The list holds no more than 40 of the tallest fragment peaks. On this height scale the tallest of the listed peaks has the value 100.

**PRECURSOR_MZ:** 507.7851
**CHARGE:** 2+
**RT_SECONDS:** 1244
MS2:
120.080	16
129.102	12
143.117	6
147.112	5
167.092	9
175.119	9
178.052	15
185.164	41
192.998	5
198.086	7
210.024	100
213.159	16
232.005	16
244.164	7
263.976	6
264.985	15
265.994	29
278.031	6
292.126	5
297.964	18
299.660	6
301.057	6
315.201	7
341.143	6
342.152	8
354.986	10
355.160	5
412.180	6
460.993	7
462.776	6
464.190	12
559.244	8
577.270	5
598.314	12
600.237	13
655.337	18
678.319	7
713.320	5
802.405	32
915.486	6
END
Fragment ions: 147.112 = y1 +K, 244.164 = y2 +P, 315.201 = y3 +A, 598.314 = y5 +PE[+57.0215], 299.660 = y5 2+, 655.337 = y6 +G, 802.405 = y7 +F, 915.486 = y8 +L, 213.159 = b2 +VL, 129.102 = y1-H2O, 185.164 = a2, 341.143 = internal GPE[+57.0215], 355.160 = internal PE[+57.0215]A, 412.180 = internal GPE[+57.0215]A, 120.080 = immonium F
Putative IDs:
- VLFGPE[+57.0215]APK (75%)
- another sequence or form (25%)

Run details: The study asks how the E3 ubiquitin ligase RNF138 negatively regulates the inflammatory innate response in macrophages, looking for its interaction partners such as SMARCC1. RNF138 co-immunoprecipitates from mouse RAW264.7 macrophage cells were analysed in three replicates by mass spectrometry. Recorded for this sample: organism: Mus musculus; strain: RAW264.7; material: macrophage cells; extract: co-immunoprecipitate, in-gel tryptic digest. Digest: trypsin. Measured on Q Exactive HF (HCD).